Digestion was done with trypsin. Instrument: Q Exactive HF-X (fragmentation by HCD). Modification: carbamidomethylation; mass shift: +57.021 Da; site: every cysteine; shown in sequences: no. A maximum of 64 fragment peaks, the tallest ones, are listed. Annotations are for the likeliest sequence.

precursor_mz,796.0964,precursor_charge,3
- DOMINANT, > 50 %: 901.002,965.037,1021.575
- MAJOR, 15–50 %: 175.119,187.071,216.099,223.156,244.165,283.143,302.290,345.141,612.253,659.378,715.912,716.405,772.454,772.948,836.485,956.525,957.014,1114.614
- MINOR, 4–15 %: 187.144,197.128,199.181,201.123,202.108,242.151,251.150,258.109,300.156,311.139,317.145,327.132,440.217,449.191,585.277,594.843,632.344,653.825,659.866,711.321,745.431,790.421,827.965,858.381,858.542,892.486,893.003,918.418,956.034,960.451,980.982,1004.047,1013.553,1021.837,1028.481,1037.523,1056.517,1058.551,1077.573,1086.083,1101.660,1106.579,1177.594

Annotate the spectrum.
y1 at 175.119 | int(GE) at 187.071 | b3 at 216.099 | int(LQ) at 242.151 | int(QE) at 258.109 | int(GEL) at 300.156 | a4 at 317.145 | b4-H2O at 327.132 | b4 at 345.141 | b5-H2O at 440.217 | y9++ at 594.843 | y10++ at 659.378 | y11++ at 715.912 | y12++ at 772.454 | prec-NH3+++ at 790.421 | y13-NH3++ at 827.965 | y13++ at 836.485 | y14-NH3++ at 892.486 | y14++ at 901.002 | y15-H2O++ at 956.034 | y15-NH3++ at 956.525 | y15++ at 965.037 | y16++ at 1021.575 | y17-NH3++ at 1077.573 | y17++ at 1086.083 | b19++ at 1106.579 | y18++ at 1114.614

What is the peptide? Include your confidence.
SAGELQEQLLELLREQFNLR
Confidence: 99%
Could also be: none found

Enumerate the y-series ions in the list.
y1, y9, y10, y11, y12, y13, y14, y15, y16, y17 and y18.

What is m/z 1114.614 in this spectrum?
The peak at m/z 1114.614 belongs to y18++, i.e. the last 18 residues (GELQEQLLELLREQFNLR), charge 2+.